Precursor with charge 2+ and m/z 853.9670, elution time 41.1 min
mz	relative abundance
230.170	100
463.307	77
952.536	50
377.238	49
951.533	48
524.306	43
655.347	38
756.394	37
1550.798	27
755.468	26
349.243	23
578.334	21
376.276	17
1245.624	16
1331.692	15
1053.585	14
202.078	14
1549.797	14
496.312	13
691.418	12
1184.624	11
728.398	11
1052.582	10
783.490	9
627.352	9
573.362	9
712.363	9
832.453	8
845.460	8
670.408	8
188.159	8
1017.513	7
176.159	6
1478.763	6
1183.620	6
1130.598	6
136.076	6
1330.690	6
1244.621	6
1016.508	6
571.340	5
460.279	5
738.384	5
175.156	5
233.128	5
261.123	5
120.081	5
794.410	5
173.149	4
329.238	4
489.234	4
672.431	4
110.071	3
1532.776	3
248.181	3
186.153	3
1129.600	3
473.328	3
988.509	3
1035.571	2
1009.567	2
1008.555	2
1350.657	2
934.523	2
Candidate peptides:
- [TMT6plex]-FFMTPYIDSK[TMT6plex] 0.99
Precursor mass error: +2.3 ppm
Explained intensity: 69%
Cleavages seen: 8 of 9
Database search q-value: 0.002
Residues whose order the peaks leave open: P5-Y6
Peak labels:
imm(F): 120.081
imm(Y): 136.076
whole tag: 230.170
internal PY-CO: 233.128
internal PY: 261.123
a1: 349.243
y1: 376.276
b1: 377.238
y2: 463.307
internal PYID: 489.234
a2: 496.312
b2: 524.306
y3: 578.334
a3: 627.352
b3: 655.347
y4: 691.418
a4: 728.398
b4-H2O: 738.384
b4: 756.394
y6: 951.533
y6 M+1: 952.536
a6: 988.509
b6: 1016.508
y7: 1052.582
b7: 1129.600
y8: 1183.620
b8: 1244.621
y9: 1330.690

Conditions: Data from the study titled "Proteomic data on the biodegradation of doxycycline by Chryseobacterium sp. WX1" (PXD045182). The biological source of the sample is Chryseobacterium sp. P567. Conditions of this sample: strain: WX1; material: cells; time: 24 h; medium: doxycycline degradation medium. Peptides were generated by digestion with trypsin. Acquired on Orbitrap Exploris 480 with HCD.